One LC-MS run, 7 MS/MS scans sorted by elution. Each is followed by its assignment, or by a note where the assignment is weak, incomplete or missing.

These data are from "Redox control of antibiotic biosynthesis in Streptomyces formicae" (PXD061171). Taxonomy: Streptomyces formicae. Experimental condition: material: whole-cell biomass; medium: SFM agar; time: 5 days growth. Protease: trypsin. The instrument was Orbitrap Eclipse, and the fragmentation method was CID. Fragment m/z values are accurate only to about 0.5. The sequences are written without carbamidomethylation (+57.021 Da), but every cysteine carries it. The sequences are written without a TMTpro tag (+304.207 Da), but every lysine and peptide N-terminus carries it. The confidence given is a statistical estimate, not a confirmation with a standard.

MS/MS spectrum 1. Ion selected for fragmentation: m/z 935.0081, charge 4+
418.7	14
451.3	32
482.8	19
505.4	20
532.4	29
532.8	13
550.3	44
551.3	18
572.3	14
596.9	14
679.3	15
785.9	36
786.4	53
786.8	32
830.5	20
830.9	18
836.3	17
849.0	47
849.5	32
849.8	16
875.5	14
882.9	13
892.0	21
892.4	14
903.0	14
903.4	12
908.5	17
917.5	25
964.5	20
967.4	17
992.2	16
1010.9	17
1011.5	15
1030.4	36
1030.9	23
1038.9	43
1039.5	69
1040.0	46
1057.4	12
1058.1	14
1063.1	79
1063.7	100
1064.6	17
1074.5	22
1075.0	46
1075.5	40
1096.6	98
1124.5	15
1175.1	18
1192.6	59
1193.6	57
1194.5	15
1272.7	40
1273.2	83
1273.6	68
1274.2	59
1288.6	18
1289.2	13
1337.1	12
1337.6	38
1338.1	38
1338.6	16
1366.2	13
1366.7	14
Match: VTPYAQVEPVTVAGSEVEFATLHNQDVVK as its M+1 isotope (confidence 0.95)
Peaks accounted for:
418.7	14 n/a
451.3	32 y1
482.8	19 n/a
505.4	20 b2
532.4	29 y2-H2O or b7^2
532.8	13 n/a
550.3	44 y2
551.3	18 y2+i
572.3	14 y7^2
596.9	14 n/a
679.3	15 y9^2
785.9	36 n/a
786.4	53 n/a
786.8	32 n/a
830.5	20 n/a
830.9	18 n/a
836.3	17 b5
849.0	47 y21^3
849.5	32 n/a
849.8	16 n/a
875.5	14 y5-NH3
882.9	13 n/a
892.0	21 y22^3
892.4	14 y5
903.0	14 n/a
903.4	12 n/a
908.5	17 n/a
917.5	25 n/a
964.5	20 b6
967.4	17 n/a
992.2	16 n/a
1010.9	17 y15^2
1011.5	15 n/a
1030.4	36 n/a
1030.9	23 n/a
1038.9	43 n/a
1039.5	69 y16^2
1040.0	46 n/a
1057.4	12 n/a
1058.1	14 n/a
1063.1	79 n/a
1063.7	100 b7
1064.6	17 b7+i
1074.5	22 n/a
1075.0	46 y17^2
1075.5	40 n/a
1096.6	98 n/a
1124.5	15 y18^2
1175.1	18 n/a
1192.6	59 b8
1193.6	57 n/a
1194.5	15 n/a
1272.7	40 n/a
1273.2	83 y21^2
1273.6	68 n/a
1274.2	59 n/a
1288.6	18 n/a
1289.2	13 n/a
1337.1	12 n/a
1337.6	38 y22^2
1338.1	38 n/a
1338.6	16 n/a
1366.2	13 b23^2
1366.7	14 n/a

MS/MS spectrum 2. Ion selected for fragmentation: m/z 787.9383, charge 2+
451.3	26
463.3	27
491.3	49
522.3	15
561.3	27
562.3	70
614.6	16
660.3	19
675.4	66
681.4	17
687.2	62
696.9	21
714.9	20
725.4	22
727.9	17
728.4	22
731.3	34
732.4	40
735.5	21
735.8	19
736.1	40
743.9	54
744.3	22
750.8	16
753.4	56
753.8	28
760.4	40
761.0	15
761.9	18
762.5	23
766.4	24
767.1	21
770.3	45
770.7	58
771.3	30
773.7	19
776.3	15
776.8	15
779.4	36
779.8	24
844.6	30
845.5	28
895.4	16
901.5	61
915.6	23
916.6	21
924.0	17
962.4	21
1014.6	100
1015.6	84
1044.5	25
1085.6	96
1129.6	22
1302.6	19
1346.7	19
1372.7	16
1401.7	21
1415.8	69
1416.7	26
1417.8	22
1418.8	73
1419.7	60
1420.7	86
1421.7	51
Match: ILAELAVNDQNA (confidence 0.35)
Peaks accounted for:
451.3	26 n/a
463.3	27 n/a
491.3	49 n/a
522.3	15 n/a
561.3	27 y5
562.3	70 n/a
614.6	16 n/a
660.3	19 y6
675.4	66 n/a
681.4	17 n/a
687.2	62 n/a
696.9	21 n/a
714.9	20 n/a
725.4	22 n/a
727.9	17 n/a
728.4	22 n/a
731.3	34 y7
732.4	40 n/a
735.5	21 n/a
735.8	19 n/a
736.1	40 n/a
743.9	54 n/a
744.3	22 n/a
750.8	16 n/a
753.4	56 n/a
753.8	28 n/a
760.4	40 n/a
761.0	15 n/a
761.9	18 n/a
762.5	23 n/a
766.4	24 n/a
767.1	21 n/a
770.3	45 n/a
770.7	58 n/a
771.3	30 n/a
773.7	19 n/a
776.3	15 n/a
776.8	15 n/a
779.4	36 n/a
779.8	24 n/a
844.6	30 b5
845.5	28 n/a
895.4	16 n/a
901.5	61 n/a
915.6	23 b6
916.6	21 n/a
924.0	17 n/a
962.4	21 n/a
1014.6	100 b7
1015.6	84 n/a
1044.5	25 y10
1085.6	96 n/a
1129.6	22 n/a
1302.6	19 n/a
1346.7	19 n/a
1372.7	16 n/a
1401.7	21 n/a
1415.8	69 n/a
1416.7	26 n/a
1417.8	22 n/a
1418.8	73 n/a
1419.7	60 n/a
1420.7	86 n/a
1421.7	51 n/a

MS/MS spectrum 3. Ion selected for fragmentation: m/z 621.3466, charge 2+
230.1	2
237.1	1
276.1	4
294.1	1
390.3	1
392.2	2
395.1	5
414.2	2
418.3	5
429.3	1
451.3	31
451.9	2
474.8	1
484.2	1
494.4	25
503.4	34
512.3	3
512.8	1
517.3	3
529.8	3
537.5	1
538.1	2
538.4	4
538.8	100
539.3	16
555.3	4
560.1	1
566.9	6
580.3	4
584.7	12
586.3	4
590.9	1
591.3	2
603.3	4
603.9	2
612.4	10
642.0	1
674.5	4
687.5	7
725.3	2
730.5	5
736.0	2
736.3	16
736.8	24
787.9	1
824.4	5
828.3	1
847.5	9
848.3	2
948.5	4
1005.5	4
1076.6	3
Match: IVGLCTGAF (confidence 0.90)
Peaks accounted for:
230.1	2 n/a
237.1	1 y2
276.1	4 y3-H2O
294.1	1 y3
390.3	1 n/a
392.2	2 n/a
395.1	5 y4
414.2	2 n/a
418.3	5 b1
429.3	1 n/a
451.3	31 n/a
451.9	2 n/a
474.8	1 n/a
484.2	1 n/a
494.4	25 n/a
503.4	34 n/a
512.3	3 n/a
512.8	1 n/a
517.3	3 b2
529.8	3 n/a
537.5	1 n/a
538.1	2 n/a
538.4	4 n/a
538.8	100 n/a
539.3	16 n/a
555.3	4 y5
560.1	1 n/a
566.9	6 n/a
580.3	4 n/a
584.7	12 n/a
586.3	4 n/a
590.9	1 n/a
591.3	2 n/a
603.3	4 n/a
603.9	2 n/a
612.4	10 parent-H2O^2
642.0	1 n/a
674.5	4 n/a
687.5	7 b4
725.3	2 n/a
730.5	5 n/a
736.0	2 n/a
736.3	16 n/a
736.8	24 n/a
787.9	1 n/a
824.4	5 y8
828.3	1 n/a
847.5	9 b5
848.3	2 b5+i
948.5	4 b6
1005.5	4 b7
1076.6	3 b8

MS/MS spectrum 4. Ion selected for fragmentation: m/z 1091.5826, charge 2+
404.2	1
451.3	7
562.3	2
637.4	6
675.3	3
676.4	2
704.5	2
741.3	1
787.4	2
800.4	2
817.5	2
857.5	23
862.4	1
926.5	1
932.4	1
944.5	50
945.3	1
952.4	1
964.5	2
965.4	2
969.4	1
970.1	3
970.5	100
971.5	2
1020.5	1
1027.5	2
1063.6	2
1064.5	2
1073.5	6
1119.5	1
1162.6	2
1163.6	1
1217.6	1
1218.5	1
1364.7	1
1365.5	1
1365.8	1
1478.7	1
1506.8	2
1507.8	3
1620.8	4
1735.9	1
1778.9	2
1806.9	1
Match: AADAALFVVSAADGVDGATR as its M+1 isotope (confidence 0.90)
Peaks accounted for:
404.2	1 y4
451.3	7 n/a
562.3	2 b3
637.4	6 n/a
675.3	3 y7
676.4	2 n/a
704.5	2 n/a
741.3	1 n/a
787.4	2 n/a
800.4	2 b6-NH3
817.5	2 b6
857.5	23 n/a
862.4	1 n/a
926.5	1 n/a
932.4	1 n/a
944.5	50 n/a
945.3	1 n/a
952.4	1 n/a
964.5	2 b7
965.4	2 n/a
969.4	1 n/a
970.1	3 n/a
970.5	100 n/a
971.5	2 n/a
1020.5	1 n/a
1027.5	2 n/a
1063.6	2 b8
1064.5	2 n/a
1073.5	6 n/a
1119.5	1 n/a
1162.6	2 n/a
1163.6	1 n/a
1217.6	1 n/a
1218.5	1 n/a
1364.7	1 n/a
1365.5	1 n/a
1365.8	1 n/a
1478.7	1 n/a
1506.8	2 b13
1507.8	3 n/a
1620.8	4 n/a
1735.9	1 n/a
1778.9	2 n/a
1806.9	1 n/a

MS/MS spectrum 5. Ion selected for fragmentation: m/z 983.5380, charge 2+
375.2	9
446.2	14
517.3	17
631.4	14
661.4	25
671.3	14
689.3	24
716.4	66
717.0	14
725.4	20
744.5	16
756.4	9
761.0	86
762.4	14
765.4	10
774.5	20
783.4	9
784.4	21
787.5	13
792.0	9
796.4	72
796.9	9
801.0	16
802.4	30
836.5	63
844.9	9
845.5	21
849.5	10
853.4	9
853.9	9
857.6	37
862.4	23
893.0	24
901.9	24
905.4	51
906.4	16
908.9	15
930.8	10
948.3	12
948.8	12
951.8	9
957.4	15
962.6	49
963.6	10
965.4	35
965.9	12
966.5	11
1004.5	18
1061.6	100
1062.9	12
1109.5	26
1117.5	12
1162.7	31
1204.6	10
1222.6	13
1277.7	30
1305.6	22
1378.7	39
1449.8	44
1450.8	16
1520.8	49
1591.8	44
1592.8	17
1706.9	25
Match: SGLVTSLVTDTAAADQL (confidence 0.99)
Peaks accounted for:
375.2	9 y3
446.2	14 y4
517.3	17 y5
631.4	14 n/a
661.4	25 b4
671.3	14 y7-H2O
689.3	24 y7
716.4	66 n/a
717.0	14 n/a
725.4	20 n/a
744.5	16 b5-H2O
756.4	9 n/a
761.0	86 n/a
762.4	14 b5
765.4	10 n/a
774.5	20 n/a
783.4	9 n/a
784.4	21 n/a
787.5	13 n/a
792.0	9 n/a
796.4	72 n/a
796.9	9 n/a
801.0	16 n/a
802.4	30 n/a
836.5	63 n/a
844.9	9 n/a
845.5	21 n/a
849.5	10 b6
853.4	9 n/a
853.9	9 n/a
857.6	37 n/a
862.4	23 n/a
893.0	24 n/a
901.9	24 n/a
905.4	51 y9
906.4	16 y9+i
908.9	15 n/a
930.8	10 n/a
948.3	12 n/a
948.8	12 n/a
951.8	9 n/a
957.4	15 n/a
962.6	49 b7
963.6	10 b7+i
965.4	35 n/a
965.9	12 n/a
966.5	11 n/a
1004.5	18 y10
1061.6	100 b8
1062.9	12 n/a
1109.5	26 n/a
1117.5	12 y11
1162.7	31 b9
1204.6	10 y12
1222.6	13 n/a
1277.7	30 b10
1305.6	22 y13
1378.7	39 b11
1449.8	44 b12
1450.8	16 b12+i
1520.8	49 b13
1591.8	44 b14
1592.8	17 b14+i
1706.9	25 b15

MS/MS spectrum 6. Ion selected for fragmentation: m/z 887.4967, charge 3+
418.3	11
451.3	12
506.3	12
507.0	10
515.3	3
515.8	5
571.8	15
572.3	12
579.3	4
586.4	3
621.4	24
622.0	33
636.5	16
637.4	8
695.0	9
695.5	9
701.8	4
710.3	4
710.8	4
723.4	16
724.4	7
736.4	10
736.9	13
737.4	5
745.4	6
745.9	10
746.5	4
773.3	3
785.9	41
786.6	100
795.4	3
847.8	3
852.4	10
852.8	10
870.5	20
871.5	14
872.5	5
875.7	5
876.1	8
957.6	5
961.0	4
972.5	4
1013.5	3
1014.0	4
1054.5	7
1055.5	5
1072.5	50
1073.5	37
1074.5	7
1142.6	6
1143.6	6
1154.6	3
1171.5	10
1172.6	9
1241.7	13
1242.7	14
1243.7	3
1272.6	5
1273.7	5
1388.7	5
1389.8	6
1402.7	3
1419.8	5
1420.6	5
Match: IPQEVTGLVFTVN(+0.98)SFSGQK (confidence 0.98)
Peaks accounted for:
418.3	11 b1
451.3	12 y1
506.3	12 n/a
507.0	10 n/a
515.3	3 b2
515.8	5 n/a
571.8	15 b8^2
572.3	12 n/a
579.3	4 y2
586.4	3 y8^2
621.4	24 b9^2
622.0	33 n/a
636.5	16 y3
637.4	8 y3+i
695.0	9 b10^2
695.5	9 n/a
701.8	4 n/a
710.3	4 y10^2
710.8	4 n/a
723.4	16 y4
724.4	7 y4+i
736.4	10 b11-H2O^2
736.9	13 n/a
737.4	5 n/a
745.4	6 n/a
745.9	10 b11^2
746.5	4 n/a
773.3	3 n/a
785.9	41 b12-H2O^2
786.6	100 n/a
795.4	3 n/a
847.8	3 n/a
852.4	10 n/a
852.8	10 b13^2
870.5	20 y5
871.5	14 n/a
872.5	5 n/a
875.7	5 n/a
876.1	8 n/a
957.6	5 y6
961.0	4 n/a
972.5	4 b6
1013.5	3 n/a
1014.0	4 n/a
1054.5	7 y7-H2O
1055.5	5 n/a
1072.5	50 y7
1073.5	37 y7+i
1074.5	7 n/a
1142.6	6 b8
1143.6	6 n/a
1154.6	3 y8-NH3
1171.5	10 y8
1172.6	9 y8+i
1241.7	13 b9
1242.7	14 n/a
1243.7	3 n/a
1272.6	5 y9
1273.7	5 y9+i
1388.7	5 b10
1389.8	6 n/a
1402.7	3 y10-NH3
1419.8	5 y10
1420.6	5 y10+i

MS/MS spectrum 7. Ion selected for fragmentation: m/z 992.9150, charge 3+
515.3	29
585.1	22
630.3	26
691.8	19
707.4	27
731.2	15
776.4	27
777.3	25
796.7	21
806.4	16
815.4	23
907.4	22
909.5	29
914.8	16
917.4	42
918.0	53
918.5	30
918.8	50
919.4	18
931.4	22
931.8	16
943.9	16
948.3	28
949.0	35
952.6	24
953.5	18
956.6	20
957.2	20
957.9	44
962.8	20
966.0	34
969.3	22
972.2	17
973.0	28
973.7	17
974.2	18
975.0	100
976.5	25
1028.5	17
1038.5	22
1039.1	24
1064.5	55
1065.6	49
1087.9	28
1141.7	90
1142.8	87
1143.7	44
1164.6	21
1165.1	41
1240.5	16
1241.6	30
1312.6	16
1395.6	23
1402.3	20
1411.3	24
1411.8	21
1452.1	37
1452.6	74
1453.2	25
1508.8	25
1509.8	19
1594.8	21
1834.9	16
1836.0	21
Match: IAQQIGLLPQTPVAPEAITVGDLVAR as its M+2 isotope (confidence 0.50)
Peaks accounted for:
515.3	29 n/a
585.1	22 n/a
630.3	26 y6
691.8	19 n/a
707.4	27 n/a
731.2	15 n/a
776.4	27 n/a
777.3	25 n/a
796.7	21 n/a
806.4	16 n/a
815.4	23 n/a
907.4	22 n/a
909.5	29 n/a
914.8	16 n/a
917.4	42 n/a
918.0	53 y18^2
918.5	30 n/a
918.8	50 n/a
919.4	18 n/a
931.4	22 n/a
931.8	16 n/a
943.9	16 n/a
948.3	28 n/a
949.0	35 n/a
952.6	24 n/a
953.5	18 n/a
956.6	20 n/a
957.2	20 n/a
957.9	44 n/a
962.8	20 n/a
966.0	34 n/a
969.3	22 n/a
972.2	17 b16-H2O^2
973.0	28 n/a
973.7	17 n/a
974.2	18 n/a
975.0	100 n/a
976.5	25 n/a
1028.5	17 b7
1038.5	22 n/a
1039.1	24 n/a
1064.5	55 n/a
1065.6	49 n/a
1087.9	28 n/a
1141.7	90 b8
1142.8	87 n/a
1143.7	44 n/a
1164.6	21 n/a
1165.1	41 n/a
1240.5	16 y12
1241.6	30 n/a
1312.6	16 n/a
1395.6	23 n/a
1402.3	20 n/a
1411.3	24 n/a
1411.8	21 n/a
1452.1	37 n/a
1452.6	74 n/a
1453.2	25 n/a
1508.8	25 n/a
1509.8	19 n/a
1594.8	21 n/a
1834.9	16 n/a
1836.0	21 n/a